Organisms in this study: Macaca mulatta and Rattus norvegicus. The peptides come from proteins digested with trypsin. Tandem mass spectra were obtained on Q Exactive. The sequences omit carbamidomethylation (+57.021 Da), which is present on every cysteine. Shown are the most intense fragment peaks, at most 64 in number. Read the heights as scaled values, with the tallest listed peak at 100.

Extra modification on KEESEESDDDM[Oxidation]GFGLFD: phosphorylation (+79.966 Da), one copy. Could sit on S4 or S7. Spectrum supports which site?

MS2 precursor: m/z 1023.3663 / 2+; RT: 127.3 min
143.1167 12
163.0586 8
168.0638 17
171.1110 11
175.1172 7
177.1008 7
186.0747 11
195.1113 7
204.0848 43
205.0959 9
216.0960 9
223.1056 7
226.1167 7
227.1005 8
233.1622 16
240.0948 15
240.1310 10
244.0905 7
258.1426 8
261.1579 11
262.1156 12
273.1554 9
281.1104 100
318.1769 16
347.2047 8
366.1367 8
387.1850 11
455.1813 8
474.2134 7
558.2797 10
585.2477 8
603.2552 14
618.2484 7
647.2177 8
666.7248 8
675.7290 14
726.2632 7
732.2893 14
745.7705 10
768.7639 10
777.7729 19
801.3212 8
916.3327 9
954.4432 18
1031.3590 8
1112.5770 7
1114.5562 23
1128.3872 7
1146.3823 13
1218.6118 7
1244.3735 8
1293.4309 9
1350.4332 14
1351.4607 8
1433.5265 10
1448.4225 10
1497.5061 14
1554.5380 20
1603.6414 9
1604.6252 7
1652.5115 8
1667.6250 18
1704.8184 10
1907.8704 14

The modification sits at S7, so the peptide is KEESEES[Phospho]DDDM[Oxidation]GFGLFD. Fits S7, not S4: b4 at 474.2134, b5 at 603.2552 and b6 at 732.2893.

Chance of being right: 99%
Peak identities: y2 +FD 281.1104, b2 +KE 258.1426, b3 +E 387.1850, b4 +S 474.2134, b5 +E 603.2552, b6 +E 732.2893, b10 1244.3735, b12 +M[Oxidation]G 1448.4225, b14 +FG 1652.5115, b2-H2O 240.1310, b5-H2O 585.2477, b7-H3PO4 801.3212, b8-H3PO4 916.3327, b9-H3PO4 1031.3590, b10-H3PO4 1146.3823, b11-H3PO4 1293.4309, b11-H3PO4++ 647.2177, b12-H3PO4 1350.4332, b12-H3PO4++ 675.7290, b13-H3PO4 1497.5061, b14-H3PO4 1554.5380, b14-H3PO4++ 777.7729, b15-H3PO4 1667.6250, int GFG 262.1156, int FGL 318.1769